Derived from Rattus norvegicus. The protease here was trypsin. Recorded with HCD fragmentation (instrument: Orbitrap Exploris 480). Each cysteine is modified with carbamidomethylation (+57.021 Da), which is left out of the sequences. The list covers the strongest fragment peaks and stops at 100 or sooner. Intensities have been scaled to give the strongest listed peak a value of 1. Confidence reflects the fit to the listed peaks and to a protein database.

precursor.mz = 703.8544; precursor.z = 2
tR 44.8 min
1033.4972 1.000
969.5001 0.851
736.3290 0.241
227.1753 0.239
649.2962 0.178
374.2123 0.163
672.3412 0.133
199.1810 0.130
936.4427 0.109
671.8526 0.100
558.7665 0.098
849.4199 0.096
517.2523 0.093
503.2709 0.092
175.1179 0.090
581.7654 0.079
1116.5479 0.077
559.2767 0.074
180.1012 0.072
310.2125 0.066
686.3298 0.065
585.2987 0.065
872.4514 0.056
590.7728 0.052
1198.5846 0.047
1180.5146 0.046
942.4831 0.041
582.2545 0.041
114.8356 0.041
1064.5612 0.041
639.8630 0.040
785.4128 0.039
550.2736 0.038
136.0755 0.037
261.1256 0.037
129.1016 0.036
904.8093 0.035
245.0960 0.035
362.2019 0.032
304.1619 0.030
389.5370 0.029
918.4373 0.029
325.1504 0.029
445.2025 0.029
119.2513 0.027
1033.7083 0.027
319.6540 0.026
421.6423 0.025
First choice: ILM(+15.99)PSLSPTM(+15.99)ER, probability 0.99
Mods: oxidation on M3 and oxidation on M10
Formula: C59H103N15O20S2
Error: -0.2 ppm
Matched intensity: 76%
Bond coverage: 8 of 11
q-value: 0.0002
Precursor neutral mass: 1405.694 Da
Order not shown by the fragments: P8-M10
Identified fragments: 175.1179 (y1), 199.1810 (a2), 227.1753 (b2), 245.0960 (int. M(+15.99)P), 261.1256 (int. LM(+15.99)), 304.1619 (y2), 310.2125 (b3-CH4SO), 374.2123 (b3), 517.2523 (y9++), 581.7654 (y10-H2O++), 582.2545 (y10-NH3++), 585.2987 (y5-CH4SO), 590.7728 (y10++), 649.2962 (y5), 671.8526 (precursor-CH4SO++), 736.3290 (y6), 785.4128 (y7-CH4SO), 849.4199 (y7), 872.4514 (y8-CH4SO), 918.4373 (y8-H2O), 936.4427 (y8), 969.5001 (y9-CH4SO), 1033.4972 (y9)